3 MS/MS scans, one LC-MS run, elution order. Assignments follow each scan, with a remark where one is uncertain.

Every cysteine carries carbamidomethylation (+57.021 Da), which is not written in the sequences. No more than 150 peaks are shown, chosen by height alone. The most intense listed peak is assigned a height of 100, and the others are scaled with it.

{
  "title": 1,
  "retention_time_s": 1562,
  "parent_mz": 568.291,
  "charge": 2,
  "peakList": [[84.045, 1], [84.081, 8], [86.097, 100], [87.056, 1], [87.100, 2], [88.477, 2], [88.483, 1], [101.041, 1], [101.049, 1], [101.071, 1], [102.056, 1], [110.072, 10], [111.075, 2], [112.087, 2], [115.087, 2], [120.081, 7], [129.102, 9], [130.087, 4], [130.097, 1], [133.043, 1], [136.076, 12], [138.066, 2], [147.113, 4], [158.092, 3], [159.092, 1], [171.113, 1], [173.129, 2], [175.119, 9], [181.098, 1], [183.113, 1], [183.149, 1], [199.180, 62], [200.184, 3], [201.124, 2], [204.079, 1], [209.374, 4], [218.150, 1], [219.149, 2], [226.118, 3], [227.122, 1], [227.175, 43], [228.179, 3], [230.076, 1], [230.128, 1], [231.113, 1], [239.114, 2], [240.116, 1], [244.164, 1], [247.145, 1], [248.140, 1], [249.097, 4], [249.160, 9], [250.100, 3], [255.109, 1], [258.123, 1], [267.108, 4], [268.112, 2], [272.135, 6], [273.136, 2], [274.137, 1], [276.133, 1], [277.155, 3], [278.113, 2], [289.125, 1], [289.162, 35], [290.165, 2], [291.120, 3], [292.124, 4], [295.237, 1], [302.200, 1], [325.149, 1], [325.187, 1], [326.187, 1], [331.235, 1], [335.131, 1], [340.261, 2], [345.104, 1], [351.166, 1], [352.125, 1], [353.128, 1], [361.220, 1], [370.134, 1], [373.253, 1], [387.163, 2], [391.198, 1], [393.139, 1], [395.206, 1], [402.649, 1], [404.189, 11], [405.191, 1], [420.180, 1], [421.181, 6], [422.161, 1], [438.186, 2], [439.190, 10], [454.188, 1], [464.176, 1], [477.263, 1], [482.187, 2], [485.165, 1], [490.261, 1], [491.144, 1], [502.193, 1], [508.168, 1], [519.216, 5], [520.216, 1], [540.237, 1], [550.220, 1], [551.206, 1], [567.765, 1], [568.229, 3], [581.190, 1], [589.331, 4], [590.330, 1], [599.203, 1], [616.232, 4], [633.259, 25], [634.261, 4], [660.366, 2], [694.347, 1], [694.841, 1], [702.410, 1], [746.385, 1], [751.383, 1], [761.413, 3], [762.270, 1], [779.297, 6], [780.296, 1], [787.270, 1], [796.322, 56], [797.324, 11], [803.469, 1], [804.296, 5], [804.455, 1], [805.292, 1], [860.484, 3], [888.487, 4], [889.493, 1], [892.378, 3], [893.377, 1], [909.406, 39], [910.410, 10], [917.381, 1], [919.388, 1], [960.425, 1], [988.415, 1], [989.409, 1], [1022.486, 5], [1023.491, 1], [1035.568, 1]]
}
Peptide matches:
* LLIYNDDNR	likely, 75%
* none of these	unlikely, 25%
Peaks accounted for: y1 (175.12) | y2 (289.16) | y3 (404.19) | y4 (519.22) | y5 (633.26) | y6 (796.32) | y7 (909.41) | y8 (1022.49) | b2 (227.18) | b3 (340.26) | y1-NH3 (158.09) | y2-NH3 (272.14) | y3-NH3 (387.16) | y4-NH3 (502.19) | y5-NH3 (616.23) | y6-NH3 (779.30) | y7-NH3 (892.38) | a2 (199.18) | int ND (230.08) | int IY-CO (249.16) | int IY (277.16) | int YN (278.11) | int NDD (345.10) | int IYN (391.20) | int YND (393.14) | int YNDD (508.17) | immonium L/I (86.10) | immonium N (87.06) | immonium R-NH3 (112.09) | immonium Y (136.08) | immonium L/I 13C (87.10) | a2 13C (200.18) | b2 13C (228.18) | y2-NH3 13C (273.14) | y2 13C (290.17) | y3 13C (405.19) | y4 13C (520.22) | y5 13C (634.26) | y6-NH3 13C (780.30) | y6 13C (797.32) | y7-NH3 13C (893.38) | y7 13C (910.41) | y8 13C (1023.49)

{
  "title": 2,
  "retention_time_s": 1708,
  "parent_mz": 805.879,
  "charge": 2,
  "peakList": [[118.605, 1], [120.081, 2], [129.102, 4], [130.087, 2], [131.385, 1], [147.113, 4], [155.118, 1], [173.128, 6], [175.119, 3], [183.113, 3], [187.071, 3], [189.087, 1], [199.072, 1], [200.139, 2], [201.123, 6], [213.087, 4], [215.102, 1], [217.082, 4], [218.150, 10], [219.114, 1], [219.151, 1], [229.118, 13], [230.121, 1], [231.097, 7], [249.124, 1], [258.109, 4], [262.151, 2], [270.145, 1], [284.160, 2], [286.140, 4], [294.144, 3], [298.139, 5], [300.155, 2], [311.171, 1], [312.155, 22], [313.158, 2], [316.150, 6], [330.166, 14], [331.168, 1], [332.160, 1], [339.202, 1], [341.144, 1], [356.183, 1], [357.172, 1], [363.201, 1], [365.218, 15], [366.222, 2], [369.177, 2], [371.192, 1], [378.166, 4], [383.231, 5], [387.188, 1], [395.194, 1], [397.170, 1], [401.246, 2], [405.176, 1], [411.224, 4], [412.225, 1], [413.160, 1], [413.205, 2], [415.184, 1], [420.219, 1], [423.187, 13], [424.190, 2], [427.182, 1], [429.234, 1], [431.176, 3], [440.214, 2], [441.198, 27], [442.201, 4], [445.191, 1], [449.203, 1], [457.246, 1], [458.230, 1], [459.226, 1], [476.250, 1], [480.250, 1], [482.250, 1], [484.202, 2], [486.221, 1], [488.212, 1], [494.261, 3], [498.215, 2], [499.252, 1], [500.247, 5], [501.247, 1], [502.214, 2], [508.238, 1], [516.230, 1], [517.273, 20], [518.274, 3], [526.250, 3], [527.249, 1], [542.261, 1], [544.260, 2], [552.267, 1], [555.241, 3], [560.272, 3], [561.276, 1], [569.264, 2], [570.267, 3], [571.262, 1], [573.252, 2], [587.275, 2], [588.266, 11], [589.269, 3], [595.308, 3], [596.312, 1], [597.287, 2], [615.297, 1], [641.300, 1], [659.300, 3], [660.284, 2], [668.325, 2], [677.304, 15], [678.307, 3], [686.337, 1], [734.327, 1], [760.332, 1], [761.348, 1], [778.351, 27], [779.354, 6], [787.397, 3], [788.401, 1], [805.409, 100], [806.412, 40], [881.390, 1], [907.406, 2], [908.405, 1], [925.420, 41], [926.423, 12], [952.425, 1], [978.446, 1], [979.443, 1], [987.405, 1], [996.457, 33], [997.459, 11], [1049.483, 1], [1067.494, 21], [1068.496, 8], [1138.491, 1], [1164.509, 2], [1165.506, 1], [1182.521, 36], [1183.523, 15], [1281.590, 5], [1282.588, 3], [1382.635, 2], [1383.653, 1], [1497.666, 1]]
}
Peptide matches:
* LDTVDAAFTCPGTSR	confident, 99%
Mods: only the fixed ones
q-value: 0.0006
Peaks accounted for: y1 (175.12) | y2 (262.15) | y3 (363.20) | y4 (420.22) | y5 (517.27) | y6 (677.30) | y7 (778.35) | y8 (925.42) | y9 (996.46) | y10 (1067.49) | y11 (1182.52) | y12 (1281.59) | y12²⁺ (641.30) | y13 (1382.64) | y14 (1497.67) | b2 (229.12) | b3 (330.17) | b4 (429.23) | b5 (544.26) | b6 (615.30) | b7 (686.34) | y5-NH3 (500.25) | y6-NH3 (660.28) | y8-H2O (907.41) | y9-H2O (978.45) | y10-H2O (1049.48) | y11-H2O (1164.51) | b3-H2O (312.16) | b4-H2O (411.22) | b5-H2O (526.25) | b6-H2O (597.29) | b7-H2O (668.33) | a2 (201.12) | int DA (187.07) | int TS (189.09) | int DT-H2O (199.07) | int VD (215.10) | int DT (217.08) | int AF (219.11) | int FT (249.12) | int DAA (258.11) | int VDA (286.14) | int DTV-H2O (298.14) | int DTV (316.15) | int TVDA (387.19) | int DAAF (405.18) | int DTVD (431.18) | immonium F (120.08) | b2 13C (230.12) | b3-H2O 13C (313.16) | b3 13C (331.17) | b4-H2O 13C (412.23) | y5-NH3 13C (501.25) | y5 13C (518.27) | b5-H2O 13C (527.25) | y6 13C (678.31) | y7 13C (779.35) | y8-H2O 13C (908.41) | y8 13C (926.42) | y9-H2O 13C (979.44) | y9 13C (997.46) | y10 13C (1068.50) | y11-H2O 13C (1165.51) | y11 13C (1183.52) | y12 13C (1282.59)

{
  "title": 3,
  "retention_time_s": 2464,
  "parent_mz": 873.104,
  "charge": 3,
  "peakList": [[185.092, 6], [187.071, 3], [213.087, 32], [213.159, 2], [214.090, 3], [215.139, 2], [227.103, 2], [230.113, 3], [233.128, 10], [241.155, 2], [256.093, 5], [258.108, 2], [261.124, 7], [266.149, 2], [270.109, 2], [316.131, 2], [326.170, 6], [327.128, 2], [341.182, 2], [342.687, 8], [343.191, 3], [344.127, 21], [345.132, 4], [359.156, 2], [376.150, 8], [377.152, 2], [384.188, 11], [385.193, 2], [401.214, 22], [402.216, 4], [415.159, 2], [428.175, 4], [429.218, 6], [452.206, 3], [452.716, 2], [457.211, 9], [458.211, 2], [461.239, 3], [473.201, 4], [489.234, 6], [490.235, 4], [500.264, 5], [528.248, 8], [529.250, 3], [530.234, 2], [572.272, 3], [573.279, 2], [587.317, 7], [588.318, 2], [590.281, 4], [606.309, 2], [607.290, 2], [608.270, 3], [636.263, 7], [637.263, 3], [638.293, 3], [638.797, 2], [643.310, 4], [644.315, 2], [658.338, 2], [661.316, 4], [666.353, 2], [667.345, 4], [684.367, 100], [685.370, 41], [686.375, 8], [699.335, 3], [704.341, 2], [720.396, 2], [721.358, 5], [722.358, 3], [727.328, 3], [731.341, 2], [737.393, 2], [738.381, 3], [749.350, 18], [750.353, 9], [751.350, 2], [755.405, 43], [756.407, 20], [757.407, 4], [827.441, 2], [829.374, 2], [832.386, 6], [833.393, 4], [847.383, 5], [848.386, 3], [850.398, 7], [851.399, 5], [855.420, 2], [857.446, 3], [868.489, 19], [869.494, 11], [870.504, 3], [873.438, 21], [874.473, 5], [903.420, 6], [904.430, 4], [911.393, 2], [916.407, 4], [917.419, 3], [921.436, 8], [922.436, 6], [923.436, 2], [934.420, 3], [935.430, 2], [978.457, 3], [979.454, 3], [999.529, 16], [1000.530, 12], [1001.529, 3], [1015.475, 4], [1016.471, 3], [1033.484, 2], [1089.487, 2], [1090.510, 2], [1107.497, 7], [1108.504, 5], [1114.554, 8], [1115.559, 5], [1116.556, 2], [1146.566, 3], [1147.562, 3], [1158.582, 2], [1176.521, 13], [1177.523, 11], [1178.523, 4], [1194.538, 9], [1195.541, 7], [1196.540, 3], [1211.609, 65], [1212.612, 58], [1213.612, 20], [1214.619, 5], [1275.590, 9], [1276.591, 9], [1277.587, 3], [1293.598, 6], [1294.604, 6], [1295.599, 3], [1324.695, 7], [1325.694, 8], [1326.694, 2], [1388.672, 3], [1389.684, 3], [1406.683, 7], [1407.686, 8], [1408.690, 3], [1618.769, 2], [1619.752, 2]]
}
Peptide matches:
* PYPDYLTAGESVLPDMLAPSVPER	confident, 99%
Mods: none
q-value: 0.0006
Peaks accounted for: y3 (401.21) | y5 (587.32) | y6 (684.37) | y6²⁺ (342.69) | y7 (755.41) | y8 (868.49) | y9 (999.53) | y9²⁺ (500.26) | y10 (1114.55) | y11 (1211.61) | y11²⁺ (606.31) | y12 (1324.70) | b2 (261.12) | b4 (473.20) | b5 (636.26) | b6 (749.35) | b7 (850.40) | b8 (921.44) | b9 (978.46) | b10 (1107.50) | b11 (1194.54) | b12 (1293.60) | b13 (1406.68) | b15 (1618.77) | y3-NH3 (384.19) | y6-H2O (666.35) | y6-NH3 (667.35) | y7-H2O (737.39) | y7-NH3 (738.38) | b6-H2O (731.34) | b7-H2O (832.39) | b8-H2O (903.42) | b10-H2O (1089.49) | b11-H2O (1176.52) | b12-H2O (1275.59) | b13-H2O (1388.67) | a2 (233.13) | a5 (608.27) | a6 (721.36) | int PS (185.09) | int GE (187.07) | int PD (213.09) | int VL (213.16) | int LT (215.14) | int PE (227.10) | int TAG (230.11) | int AGE (258.11) | int LPD (326.17) | int PDM (344.13) | int TAGE (359.16) | int YPD (376.15) | int LPDM (457.21) | int PDYL (489.23) | int PDMLA (528.25) | int PDYLT (590.28) | int PDYLTA (661.32) | int PD 13C (214.09) | y6²⁺ 13C (343.19) | int PDM 13C (345.13) | int YPD 13C (377.15) | y3-NH3 13C (385.19) | y3 13C (402.22) | int LPDM 13C (458.21) | int PDYL 13C (490.24) | int PDMLA 13C (529.25) | y5 13C (588.32) | b5 13C (637.26) | y6 13C (685.37) | y6 13C2 (686.38) | a6 13C (722.36) | b6 13C (750.35) | b6 13C2 (751.35) | y7 13C (756.41) | y7 13C2 (757.41) | b7-H2O 13C (833.39) | b7 13C (851.40) | y8 13C (869.49) | y8 13C2 (870.50) | b8-H2O 13C (904.43) | b8 13C (922.44) | b8 13C2 (923.44) | b9 13C (979.45) | y9 13C (1000.53) | y9 13C2 (1001.53) | b10 13C (1108.50) | y10 13C (1115.56) | y10 13C2 (1116.56) | b11-H2O 13C (1177.52) | b11-H2O 13C2 (1178.52) | b11 13C (1195.54) | b11 13C2 (1196.54) | y11 13C (1212.61) | y11 13C2 (1213.61) | y11 13C3 (1214.62) | b12-H2O 13C (1276.59) | b12-H2O 13C2 (1277.59) | b12 13C (1294.60) | b12 13C2 (1295.60) | y12 13C (1325.69) | y12 13C2 (1326.69) | b13-H2O 13C (1389.68) | b13 13C (1407.69) | b13 13C2 (1408.69)

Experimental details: organism=Ursus arctos arctos. EDTA plasma denatured with deoxycholate, reduced, alkylated, 50K MWCO filtration, permeate trypsin digested, StageTip desalted; nanoLC (C18, 60 min gradient) Q Exactive HF, data-dependent top-20 HCD, positive mode. Sample details: material: blood plasma (EDTA); extract: 50K MWCO filter permeate. Proteins were cut into peptides with trypsin. Run on Q Exactive HF, fragmented with HCD.